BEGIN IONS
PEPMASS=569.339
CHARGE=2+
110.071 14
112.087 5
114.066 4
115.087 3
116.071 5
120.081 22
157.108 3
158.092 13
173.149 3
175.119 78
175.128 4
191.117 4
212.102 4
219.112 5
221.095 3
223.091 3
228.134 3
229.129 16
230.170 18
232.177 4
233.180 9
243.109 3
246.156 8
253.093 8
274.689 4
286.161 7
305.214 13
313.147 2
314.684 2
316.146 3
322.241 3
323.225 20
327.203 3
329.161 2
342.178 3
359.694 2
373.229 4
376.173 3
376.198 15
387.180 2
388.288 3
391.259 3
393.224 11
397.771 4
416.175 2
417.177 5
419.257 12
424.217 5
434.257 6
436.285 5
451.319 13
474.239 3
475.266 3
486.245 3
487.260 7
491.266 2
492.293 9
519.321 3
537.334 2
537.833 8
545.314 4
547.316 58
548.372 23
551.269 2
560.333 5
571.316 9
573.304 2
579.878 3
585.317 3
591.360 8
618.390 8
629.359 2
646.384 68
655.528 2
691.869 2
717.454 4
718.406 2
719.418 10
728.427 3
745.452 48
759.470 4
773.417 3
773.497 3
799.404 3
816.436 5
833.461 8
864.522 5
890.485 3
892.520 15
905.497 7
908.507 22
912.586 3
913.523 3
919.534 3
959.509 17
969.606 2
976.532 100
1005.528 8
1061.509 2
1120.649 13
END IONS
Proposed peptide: (tmtpro)-NQVVFAR
Probability correct: 0.99
PTMs: a TMTpro tag on the N-terminus
Formula: C45[13C]7H85N13[15N]2O13
Bonds covered: 6 of 6
Source protein: Endoplasmic reticulum resident protein 44 (Erp44, Q9D1Q6)
Precursor neutral mass: 1136.663 Da
Explained peaks: 175.119: y1 | 246.156: y2 | 393.224: y3 | 492.293: y4 | 591.360: y5 | 719.418: y6 | 419.257: b1 | 547.316: b2 | 646.384: b3 | 745.452: b4 | 892.520: b5 | 157.108: y1-H2O | 158.092: y1-NH3 | 229.129: y2-NH3 | 376.198: y3-NH3 | 475.266: y4-NH3 | 629.359: b3-NH3 | 728.427: b4-NH3 | 391.259: a1 | 519.321: a2 | 618.390: a3 | 717.454: a4 | 864.522: a5 | 560.333: p-H2O(2+) | 191.117: int FA-CO | 219.112: int FA | 228.134: int QV | 327.203: int QVV | 112.087: Imm-R-NH3 | 120.081: Imm-F | 305.214: intact tag

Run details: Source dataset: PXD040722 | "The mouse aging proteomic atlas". The material is from Mus musculus. Sample details: strain: C57BL/6J; genotype: wild type; mixed in run: ages 6, 15, 24 and 30 months. Digestion was done with trypsin. Mass spectrometer: Orbitrap Fusion Lumos.